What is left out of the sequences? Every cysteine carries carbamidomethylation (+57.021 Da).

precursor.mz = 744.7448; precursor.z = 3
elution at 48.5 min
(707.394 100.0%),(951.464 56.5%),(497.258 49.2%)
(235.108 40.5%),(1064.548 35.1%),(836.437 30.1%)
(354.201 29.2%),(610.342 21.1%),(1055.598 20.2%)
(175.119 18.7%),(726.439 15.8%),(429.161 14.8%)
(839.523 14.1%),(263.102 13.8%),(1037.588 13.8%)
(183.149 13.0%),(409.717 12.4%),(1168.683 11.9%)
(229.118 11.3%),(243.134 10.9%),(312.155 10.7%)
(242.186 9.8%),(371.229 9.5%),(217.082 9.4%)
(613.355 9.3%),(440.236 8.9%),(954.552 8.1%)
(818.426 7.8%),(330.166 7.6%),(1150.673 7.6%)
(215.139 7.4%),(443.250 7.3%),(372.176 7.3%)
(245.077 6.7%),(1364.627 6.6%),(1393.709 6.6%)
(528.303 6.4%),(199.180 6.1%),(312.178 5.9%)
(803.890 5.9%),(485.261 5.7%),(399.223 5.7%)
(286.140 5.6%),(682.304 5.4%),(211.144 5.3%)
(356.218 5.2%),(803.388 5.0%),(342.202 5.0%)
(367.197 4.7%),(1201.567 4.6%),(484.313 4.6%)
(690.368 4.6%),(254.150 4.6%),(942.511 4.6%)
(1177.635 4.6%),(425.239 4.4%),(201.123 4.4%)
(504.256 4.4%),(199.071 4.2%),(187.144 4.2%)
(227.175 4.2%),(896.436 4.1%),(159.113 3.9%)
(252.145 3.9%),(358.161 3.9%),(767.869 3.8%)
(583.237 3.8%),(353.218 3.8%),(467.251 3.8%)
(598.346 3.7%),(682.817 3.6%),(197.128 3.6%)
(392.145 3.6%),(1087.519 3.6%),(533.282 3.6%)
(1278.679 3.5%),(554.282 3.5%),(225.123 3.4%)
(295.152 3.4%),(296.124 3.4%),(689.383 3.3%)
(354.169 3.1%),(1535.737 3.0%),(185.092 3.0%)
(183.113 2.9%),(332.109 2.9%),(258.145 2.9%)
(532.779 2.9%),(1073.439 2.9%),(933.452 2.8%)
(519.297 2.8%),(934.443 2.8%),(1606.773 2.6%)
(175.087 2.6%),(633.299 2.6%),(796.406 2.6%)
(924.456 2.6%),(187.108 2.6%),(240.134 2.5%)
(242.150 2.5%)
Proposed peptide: LKELELIDTIIDEPLGGAHR (prob. 0.99)
Mass error: -1.6 ppm
Share of listed intensity explained: 77%
Protein match: Acetyl-coenzyme A carboxylase carboxyl transferase subunit alpha (accA, B6EJW4)
Protein's organism: Aliivibrio salmonicida
Order taken from the database: L1-K2, G17-A18
Annotation: 175.12: y1 | 183.15: int. PL-28 | 187.14: int. TI-28 | 197.13: int. TI-18 | 199.07: int. DT-18 | 199.18: int. LI-28 | 201.12: int. ID-28 | 211.14: int. PL | 215.14: int. TI | 217.08: int. DT | 225.12: int. EL-18 | 227.18: int. LI | 229.12: int. ID | 240.13: int. KE-18 | 242.19: b2 | 243.13: int. EL | 245.08: int. DE | 258.15: int. KE | 295.15: y2-17 | 312.16: int. IDT-18 | 312.18: y2 | 330.17: int. IDT | 342.20: int. LID | 353.22: b3-18 | 354.17: int. ELE-18 | 354.20: y7^2 | 356.22: int. LEL | 358.16: int. IDE | 371.23: b3 | 372.18: int. ELE | 409.72: y8-18^2 | 440.24: y4 | 443.25: int. LIDT | 484.31: b4 | 485.26: int. ELEL | 497.26: y5 | 519.30: b9-18^2 | 528.30: b9^2 | 532.78: y10^2 | 533.28: int. PLGGAH | 610.34: y6 | 613.36: b5 | 690.37: y7-17 | 707.39: y7 | 726.44: b6 | 818.43: y8-18 | 836.44: y8 | 839.52: b7 | 933.45: y9-18 | 934.44: y9-17 | 951.46: y9 | 954.55: b8 | 1037.59: b9-18 | 1055.60: b9 | 1064.55: y10 | 1150.67: b10-18 | 1168.68: b10 | 1177.64: y11 | 1278.68: y12 | 1393.71: y13
Another precursor seems to contribute: DFEPSEDPGVISVAGIYNYYKEHGYK/4 at m/z 745.10, with 263.10: b2 | 367.20: y3 | 392.15: b3 | 504.26: y4 | 633.30: y5 | 924.46: y7 | 1073.44: b10 | 1087.52: y8 | 1201.57: y9 | 1364.63: y10

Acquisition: organism=Aliivibrio salmonicida LFI1238. Experimental condition: strain: LFI1238; medium: minimal medium with 1% beta-chitin as sole carbon source; time: mid-exponential phase. Enzymatic digestion was performed using trypsin. Spectra from Q Exactive, fragmentation method HCD.